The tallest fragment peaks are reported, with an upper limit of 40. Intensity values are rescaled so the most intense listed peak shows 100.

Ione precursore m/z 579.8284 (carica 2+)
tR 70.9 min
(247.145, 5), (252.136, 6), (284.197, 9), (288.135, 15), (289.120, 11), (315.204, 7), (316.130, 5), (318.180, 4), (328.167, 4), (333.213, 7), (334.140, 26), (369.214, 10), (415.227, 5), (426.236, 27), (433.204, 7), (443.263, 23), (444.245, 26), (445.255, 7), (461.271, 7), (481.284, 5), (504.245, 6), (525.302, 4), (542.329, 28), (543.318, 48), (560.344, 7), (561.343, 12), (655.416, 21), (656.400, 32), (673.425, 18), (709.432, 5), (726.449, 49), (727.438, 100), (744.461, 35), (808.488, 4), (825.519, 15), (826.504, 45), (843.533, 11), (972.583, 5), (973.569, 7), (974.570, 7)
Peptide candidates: unidentified

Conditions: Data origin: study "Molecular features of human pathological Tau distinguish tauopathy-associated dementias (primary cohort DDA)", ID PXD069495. The biological material was derived from Homo sapiens. Conditions of this sample: material: cerebral cortex; clinical group: Alzheimer disease; extract: sarkosyl-insoluble fraction. enzyme=trypsin. What were the spectra measured on? timsTOF Pro.